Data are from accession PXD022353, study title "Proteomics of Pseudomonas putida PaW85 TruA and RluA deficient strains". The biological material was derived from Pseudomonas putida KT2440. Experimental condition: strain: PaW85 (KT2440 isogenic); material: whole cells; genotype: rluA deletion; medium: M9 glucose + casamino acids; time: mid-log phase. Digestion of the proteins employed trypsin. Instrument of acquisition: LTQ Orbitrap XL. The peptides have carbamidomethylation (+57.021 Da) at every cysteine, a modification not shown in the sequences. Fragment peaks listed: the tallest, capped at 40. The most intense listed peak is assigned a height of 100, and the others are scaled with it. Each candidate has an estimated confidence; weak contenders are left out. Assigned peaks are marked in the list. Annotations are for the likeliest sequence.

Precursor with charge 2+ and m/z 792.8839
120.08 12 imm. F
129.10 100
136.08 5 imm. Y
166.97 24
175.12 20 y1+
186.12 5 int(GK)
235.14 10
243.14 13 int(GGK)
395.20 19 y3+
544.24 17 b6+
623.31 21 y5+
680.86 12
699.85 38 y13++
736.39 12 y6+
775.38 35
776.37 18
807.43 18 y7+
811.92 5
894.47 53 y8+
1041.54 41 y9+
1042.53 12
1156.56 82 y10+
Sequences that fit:
1. GEGGKDFSAIVEGYR, high, 99%
Modifications: none; Precursor mass error: -3.0 ppm; Intensity explained: 62%; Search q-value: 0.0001; Source protein: 3-hydroxyisobutyrate dehydrogenase (mmsB, Q88E02); Neutral mass: 1583.753 Da; Order not shown by the fragments: G1-E2, G3-K5, V11-E12, G13-Y14